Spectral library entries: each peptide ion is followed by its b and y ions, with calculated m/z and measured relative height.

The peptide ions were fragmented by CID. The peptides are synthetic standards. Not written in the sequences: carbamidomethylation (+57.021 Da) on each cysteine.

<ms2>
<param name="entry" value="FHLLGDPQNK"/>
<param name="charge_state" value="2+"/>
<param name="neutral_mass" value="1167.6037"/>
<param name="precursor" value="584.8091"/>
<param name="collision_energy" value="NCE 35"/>
<msms>
  <Peak mz="261.156" intensity="0.034" annotation="y2"/>
  <Peak mz="285.135" intensity="0.532" annotation="b2"/>
  <Peak mz="301.151" intensity="0.001" annotation="y5^2+"/>
  <Peak mz="342.179" intensity="0.003" annotation="b6^2+"/>
  <Peak mz="386.203" intensity="0.002" annotation="y7^2+"/>
  <Peak mz="389.214" intensity="0.004" annotation="y3"/>
  <Peak mz="398.219" intensity="0.459" annotation="b3"/>
  <Peak mz="454.735" intensity="0.009" annotation="b8^2+"/>
  <Peak mz="486.267" intensity="1.000" annotation="y4"/>
  <Peak mz="511.275" intensity="0.355" annotation="y9^2+"/>
  <Peak mz="511.303" intensity="0.355" annotation="b4"/>
  <Peak mz="511.756" intensity="0.355" annotation="b9^2+"/>
  <Peak mz="568.324" intensity="0.197" annotation="b5"/>
  <Peak mz="601.294" intensity="0.035" annotation="y5"/>
  <Peak mz="658.315" intensity="0.328" annotation="y6"/>
  <Peak mz="683.351" intensity="0.718" annotation="b6"/>
  <Peak mz="771.400" intensity="0.424" annotation="y7"/>
  <Peak mz="780.404" intensity="0.004" annotation="b7"/>
  <Peak mz="884.484" intensity="0.653" annotation="y8"/>
  <Peak mz="908.462" intensity="0.041" annotation="b8"/>
  <Peak mz="1021.543" intensity="0.012" annotation="y9"/>
  <Peak mz="1022.505" intensity="0.029" annotation="b9"/>
</msms>
</ms2>

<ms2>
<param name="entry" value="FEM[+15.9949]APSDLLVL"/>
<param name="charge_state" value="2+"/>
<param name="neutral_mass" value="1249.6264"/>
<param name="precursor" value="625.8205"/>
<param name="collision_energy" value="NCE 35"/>
<msms>
  <Peak mz="231.170" intensity="0.248" annotation="y2"/>
  <Peak mz="277.118" intensity="0.021" annotation="b2"/>
  <Peak mz="344.254" intensity="0.045" annotation="y3"/>
  <Peak mz="424.154" intensity="0.072" annotation="b3"/>
  <Peak mz="457.338" intensity="0.057" annotation="y4"/>
  <Peak mz="495.191" intensity="0.526" annotation="b4"/>
  <Peak mz="572.365" intensity="0.050" annotation="y5"/>
  <Peak mz="659.397" intensity="0.019" annotation="y6"/>
  <Peak mz="679.276" intensity="0.030" annotation="b6"/>
  <Peak mz="756.450" intensity="0.221" annotation="y7"/>
  <Peak mz="794.303" intensity="0.078" annotation="b7"/>
  <Peak mz="827.487" intensity="0.030" annotation="y8"/>
  <Peak mz="907.387" intensity="0.230" annotation="b8"/>
  <Peak mz="974.523" intensity="0.008" annotation="y9"/>
  <Peak mz="1020.471" intensity="1.000" annotation="b9"/>
  <Peak mz="1103.565" intensity="0.005" annotation="y10"/>
  <Peak mz="1119.539" intensity="0.149" annotation="b10"/>
</msms>
</ms2>

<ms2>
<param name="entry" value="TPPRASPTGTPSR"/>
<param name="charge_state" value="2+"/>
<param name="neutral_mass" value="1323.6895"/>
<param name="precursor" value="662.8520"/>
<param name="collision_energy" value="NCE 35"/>
<msms>
  <Peak mz="199.108" intensity="0.086" annotation="b2"/>
  <Peak mz="262.151" intensity="0.097" annotation="y2"/>
  <Peak mz="296.160" intensity="0.096" annotation="b3"/>
  <Peak mz="354.195" intensity="0.071" annotation="b7^2+"/>
  <Peak mz="359.204" intensity="0.300" annotation="y3"/>
  <Peak mz="401.706" intensity="0.054" annotation="y8^2+"/>
  <Peak mz="433.230" intensity="0.037" annotation="b9^2+"/>
  <Peak mz="483.754" intensity="0.058" annotation="b10^2+"/>
  <Peak mz="515.275" intensity="0.063" annotation="y10^2+"/>
  <Peak mz="517.273" intensity="0.269" annotation="y5"/>
  <Peak mz="523.299" intensity="0.130" annotation="b5"/>
  <Peak mz="532.280" intensity="0.212" annotation="b11^2+"/>
  <Peak mz="563.802" intensity="1.000" annotation="y11^2+"/>
  <Peak mz="575.796" intensity="0.260" annotation="b12^2+"/>
  <Peak mz="612.328" intensity="0.424" annotation="y12^2+"/>
  <Peak mz="715.373" intensity="0.482" annotation="y7"/>
  <Peak mz="802.405" intensity="0.480" annotation="y8"/>
  <Peak mz="808.431" intensity="0.112" annotation="b8"/>
  <Peak mz="865.453" intensity="0.027" annotation="b9"/>
  <Peak mz="873.442" intensity="0.645" annotation="y9"/>
  <Peak mz="966.500" intensity="0.540" annotation="b10"/>
  <Peak mz="1029.544" intensity="0.214" annotation="y10"/>
  <Peak mz="1063.553" intensity="0.049" annotation="b11"/>
  <Peak mz="1126.596" intensity="0.030" annotation="y11"/>
  <Peak mz="1150.585" intensity="0.167" annotation="b12"/>
</msms>
</ms2>

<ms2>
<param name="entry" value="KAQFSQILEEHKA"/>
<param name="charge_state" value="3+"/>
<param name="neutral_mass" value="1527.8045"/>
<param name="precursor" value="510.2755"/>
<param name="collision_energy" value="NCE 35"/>
<msms>
  <Peak mz="178.108" intensity="0.008" annotation="y3^2+"/>
  <Peak mz="200.139" intensity="0.027" annotation="b2"/>
  <Peak mz="218.150" intensity="0.062" annotation="y2"/>
  <Peak mz="238.137" intensity="0.002" annotation="b4^2+"/>
  <Peak mz="281.653" intensity="0.013" annotation="b5^2+"/>
  <Peak mz="307.151" intensity="0.018" annotation="y5^2+"/>
  <Peak mz="328.198" intensity="0.072" annotation="b3"/>
  <Peak mz="345.682" intensity="0.044" annotation="b6^2+"/>
  <Peak mz="355.209" intensity="0.117" annotation="y3"/>
  <Peak mz="363.693" intensity="0.225" annotation="y6^2+"/>
  <Peak mz="402.224" intensity="0.062" annotation="b7^2+"/>
  <Peak mz="420.235" intensity="0.094" annotation="y7^2+"/>
  <Peak mz="458.766" intensity="0.073" annotation="b8^2+"/>
  <Peak mz="475.266" intensity="0.256" annotation="b4"/>
  <Peak mz="484.251" intensity="0.164" annotation="y4"/>
  <Peak mz="484.264" intensity="0.164" annotation="y8^2+"/>
  <Peak mz="523.287" intensity="0.020" annotation="b9^2+"/>
  <Peak mz="562.298" intensity="0.065" annotation="b5"/>
  <Peak mz="601.314" intensity="0.102" annotation="y10^2+"/>
  <Peak mz="613.294" intensity="0.492" annotation="y5"/>
  <Peak mz="656.338" intensity="0.326" annotation="b11^2+"/>
  <Peak mz="665.344" intensity="0.157" annotation="y11^2+"/>
  <Peak mz="690.357" intensity="0.487" annotation="b6"/>
  <Peak mz="700.862" intensity="0.799" annotation="y12^2+"/>
  <Peak mz="720.386" intensity="1.000" annotation="b12^2+"/>
  <Peak mz="726.378" intensity="0.500" annotation="y6"/>
  <Peak mz="803.441" intensity="0.342" annotation="b7"/>
  <Peak mz="839.462" intensity="0.098" annotation="y7"/>
  <Peak mz="916.525" intensity="0.033" annotation="b8"/>
  <Peak mz="967.521" intensity="0.006" annotation="y8"/>
  <Peak mz="1045.568" intensity="0.012" annotation="b9"/>
  <Peak mz="1054.553" intensity="0.009" annotation="y9"/>
  <Peak mz="1174.610" intensity="0.013" annotation="b10"/>
  <Peak mz="1201.621" intensity="0.008" annotation="y10"/>
  <Peak mz="1311.669" intensity="0.001" annotation="b11"/>
  <Peak mz="1329.680" intensity="0.001" annotation="y11"/>
</msms>
</ms2>

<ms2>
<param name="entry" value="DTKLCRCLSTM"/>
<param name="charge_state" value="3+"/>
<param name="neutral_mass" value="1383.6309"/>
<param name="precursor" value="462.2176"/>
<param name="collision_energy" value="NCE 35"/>
<msms>
  <Peak mz="150.058" intensity="0.114" annotation="y1"/>
  <Peak mz="173.092" intensity="0.015" annotation="b3^2+"/>
  <Peak mz="217.082" intensity="0.015" annotation="b2"/>
  <Peak mz="251.106" intensity="0.071" annotation="y2"/>
  <Peak mz="309.649" intensity="0.006" annotation="b5^2+"/>
  <Peak mz="338.138" intensity="0.045" annotation="y3"/>
  <Peak mz="384.181" intensity="0.031" annotation="y6^2+"/>
  <Peak mz="387.700" intensity="0.032" annotation="b6^2+"/>
  <Peak mz="458.261" intensity="0.001" annotation="b4"/>
  <Peak mz="467.715" intensity="0.004" annotation="b7^2+"/>
  <Peak mz="520.738" intensity="0.060" annotation="y8^2+"/>
  <Peak mz="524.257" intensity="0.215" annotation="b8^2+"/>
  <Peak mz="567.773" intensity="0.198" annotation="b9^2+"/>
  <Peak mz="584.785" intensity="0.092" annotation="y9^2+"/>
  <Peak mz="611.253" intensity="0.018" annotation="y5"/>
  <Peak mz="618.292" intensity="1.000" annotation="b5"/>
  <Peak mz="618.297" intensity="1.000" annotation="b10^2+"/>
  <Peak mz="635.309" intensity="0.031" annotation="y10^2+"/>
  <Peak mz="767.354" intensity="0.002" annotation="y6"/>
  <Peak mz="774.393" intensity="0.017" annotation="b6"/>
  <Peak mz="927.385" intensity="0.001" annotation="y7"/>
  <Peak mz="934.423" intensity="0.001" annotation="b7"/>
</msms>
</ms2>